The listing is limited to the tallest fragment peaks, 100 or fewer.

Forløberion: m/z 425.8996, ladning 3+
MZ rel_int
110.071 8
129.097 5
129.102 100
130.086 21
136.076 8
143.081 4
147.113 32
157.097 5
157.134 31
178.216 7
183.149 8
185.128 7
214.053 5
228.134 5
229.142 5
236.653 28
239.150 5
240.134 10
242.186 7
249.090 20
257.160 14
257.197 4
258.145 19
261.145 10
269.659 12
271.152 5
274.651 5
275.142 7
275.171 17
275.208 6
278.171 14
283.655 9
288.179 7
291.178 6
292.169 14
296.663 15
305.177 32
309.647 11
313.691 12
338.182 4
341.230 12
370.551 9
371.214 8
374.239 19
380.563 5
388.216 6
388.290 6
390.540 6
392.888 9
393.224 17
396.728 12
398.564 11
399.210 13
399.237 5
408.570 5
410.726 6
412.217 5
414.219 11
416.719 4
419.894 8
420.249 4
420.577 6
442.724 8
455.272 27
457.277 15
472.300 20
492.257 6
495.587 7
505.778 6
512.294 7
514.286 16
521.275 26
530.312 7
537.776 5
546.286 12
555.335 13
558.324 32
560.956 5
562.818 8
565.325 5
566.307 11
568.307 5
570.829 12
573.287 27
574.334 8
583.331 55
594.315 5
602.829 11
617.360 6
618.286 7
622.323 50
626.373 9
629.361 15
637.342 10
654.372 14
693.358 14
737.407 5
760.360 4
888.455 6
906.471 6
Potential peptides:
1) ALRNQATM(ox)VQK [99%]
Elemental formula: C52H94N18O17S; Monoisotopic mass: 1274.6765 Da; Explained intensity: 57%; Cleavages seen: 10 of 10; From protein: Diacylglycerol kinase zeta (DGKZ, Q13574); Organism: Homo sapiens; Residues whose order the peaks leave open: none
Assignments: 129.102 [y1-H2O] | 130.086 [y1-NH3] | 147.113 [y1] | 157.134 [a2] | 185.128 [b2] | 257.160 [y2-H2O] | 258.145 [y2-NH3] | 275.171 [y2] | 283.655 [b5-NH3++] | 292.169 [b5++] | 338.182 [y6-H2O++] | 341.230 [b3] | 374.239 [y3] | 399.210 [internal RNQ] | 419.894 [p-H2O+++] | 442.724 [b8-H2O++] | 455.272 [b4] | 457.277 [y4-CH4SO] | 492.257 [b9-H2O++] | 512.294 [internal LRNQ] | 514.286 [y9-CH4SO++] | 521.275 [y4] | 537.776 [y9-NH3++] | 546.286 [y9++] | 555.335 [a5] | 558.324 [y5-CH4SO] | 565.325 [b5-H2O] | 566.307 [b5-NH3] | 570.829 [y10-CH4SO++] | 583.331 [b5] | 594.315 [y10-NH3++] | 602.829 [y10++] | 622.323 [y5] | 626.373 [a6] | 629.361 [y6-CH4SO] | 637.342 [b6-NH3] | 654.372 [b6] | 693.358 [y6] | 737.407 [b7-H2O]

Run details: Sample organism: Homo sapiens. Conditions of this sample: extract: HLA-I bound peptides (immunoprecipitation). The peptides were not produced by a protease digestion step. How were the spectra acquired? On Orbitrap Fusion Lumos, using HCD.